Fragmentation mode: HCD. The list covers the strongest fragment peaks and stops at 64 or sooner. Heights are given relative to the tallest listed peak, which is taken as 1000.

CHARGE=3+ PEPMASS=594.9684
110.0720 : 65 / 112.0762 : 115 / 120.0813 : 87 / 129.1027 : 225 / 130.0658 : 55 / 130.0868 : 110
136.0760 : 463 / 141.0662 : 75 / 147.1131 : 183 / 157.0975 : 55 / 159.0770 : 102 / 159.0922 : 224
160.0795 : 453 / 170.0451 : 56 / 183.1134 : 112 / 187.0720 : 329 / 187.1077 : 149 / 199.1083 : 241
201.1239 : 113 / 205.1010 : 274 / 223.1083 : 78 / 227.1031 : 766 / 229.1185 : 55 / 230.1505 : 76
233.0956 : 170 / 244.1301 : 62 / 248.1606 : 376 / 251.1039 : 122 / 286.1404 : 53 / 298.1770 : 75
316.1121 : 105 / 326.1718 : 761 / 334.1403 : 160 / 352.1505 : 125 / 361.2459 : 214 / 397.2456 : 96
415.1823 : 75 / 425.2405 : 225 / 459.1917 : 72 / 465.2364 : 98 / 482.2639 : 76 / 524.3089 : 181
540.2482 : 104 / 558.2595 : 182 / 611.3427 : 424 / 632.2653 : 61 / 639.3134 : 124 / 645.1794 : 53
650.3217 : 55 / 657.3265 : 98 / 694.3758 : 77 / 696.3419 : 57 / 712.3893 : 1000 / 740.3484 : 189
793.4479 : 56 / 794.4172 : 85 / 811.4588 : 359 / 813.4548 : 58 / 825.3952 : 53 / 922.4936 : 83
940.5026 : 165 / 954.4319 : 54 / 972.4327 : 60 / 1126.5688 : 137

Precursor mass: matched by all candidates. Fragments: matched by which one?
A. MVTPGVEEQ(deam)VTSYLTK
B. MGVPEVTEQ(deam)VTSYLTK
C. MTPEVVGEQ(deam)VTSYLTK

Answer: C
Per candidate, the matched b and y ions number 9 for A, 9 for B and 14 for C.

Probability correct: 99%
Fragment annotation:
y1 147.1131
y2 248.1606
y3 361.2459
y4 524.3089
y5 611.3427
y6 712.3893
y7 811.4588
y8 940.5026
y10 1126.5688
b2 233.0956
b4 459.1917
b5 558.2595
b6 657.3265
b9 972.4327
y1-H2O 129.1027
y1-NH3 130.0868
y2-H2O 230.1505
y6-H2O 694.3758
y7-H2O 793.4479
y8-H2O 922.4936
b5-H2O 540.2482
b6-H2O 639.3134
b7-H2O 696.3419
b9-H2O 954.4319
a2 205.1010
internal VG 157.0975
internal GE-CO 159.0770
internal VT-H2O 183.1134
internal GE 187.0720
internal TP 199.1083
internal VT 201.1239
internal SY-CO 223.1083
internal PE 227.1031
internal EV 229.1185
internal SY 251.1039
internal VGE 286.1404
internal GEQ(deam) 316.1121
internal PEV 326.1718
internal TSY-H2O 334.1403
internal TSY 352.1505
internal VGEQ(deam) 415.1823
internal PEVV 425.2405
internal TSYL 465.2364
internal PEVVG 482.2639
Y immonium 136.0760